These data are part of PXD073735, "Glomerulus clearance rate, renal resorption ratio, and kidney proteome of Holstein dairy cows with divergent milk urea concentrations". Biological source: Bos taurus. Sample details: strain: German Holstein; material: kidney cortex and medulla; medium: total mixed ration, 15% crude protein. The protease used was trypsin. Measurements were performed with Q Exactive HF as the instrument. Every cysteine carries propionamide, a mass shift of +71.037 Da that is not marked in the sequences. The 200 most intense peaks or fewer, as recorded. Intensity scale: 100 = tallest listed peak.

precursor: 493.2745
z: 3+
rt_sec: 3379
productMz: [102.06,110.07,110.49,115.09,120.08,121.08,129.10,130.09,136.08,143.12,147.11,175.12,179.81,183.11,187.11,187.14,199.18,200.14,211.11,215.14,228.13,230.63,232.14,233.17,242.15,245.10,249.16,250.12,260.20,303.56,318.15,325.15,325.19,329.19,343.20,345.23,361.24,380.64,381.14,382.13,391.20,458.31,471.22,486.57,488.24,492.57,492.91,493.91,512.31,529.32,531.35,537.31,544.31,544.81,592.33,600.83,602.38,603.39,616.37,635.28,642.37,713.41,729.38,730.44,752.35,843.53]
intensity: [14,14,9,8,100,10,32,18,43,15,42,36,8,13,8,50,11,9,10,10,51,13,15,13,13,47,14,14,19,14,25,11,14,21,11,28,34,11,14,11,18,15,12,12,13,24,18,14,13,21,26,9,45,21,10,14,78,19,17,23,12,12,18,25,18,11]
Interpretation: INYPM(+15.99)LQAAVTLK - 99%
Mods: oxidation on M5
Error: +0.4 ppm
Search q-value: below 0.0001
Protein match: Epoxide hydrolase 2 (EPHX2, F6QS88)
Organism: Bos taurus
Stretches of unproven order: I1-N2, A9-V10
Fragment annotation: 602.38 (y6), 228.13 (b2), 544.31 (y10++), 136.08 (imm. Y), 147.11 (y1), 361.24 (y3), 129.10 (y1-H2O), 531.35 (y5), 730.44 (y7), 635.28 (b5), 544.81 (y10++ 13C), 260.20 (y2), 603.39 (y6 13C), 391.20 (b3), 130.09 (y1-NH3), 242.15 (int AAV), 488.24 (b4), 471.22 (b4-NH3), 713.41 (y7-NH3), 343.20 (int AAVT), 843.53 (y8), 211.11 (b2-NH3), 200.14 (a2)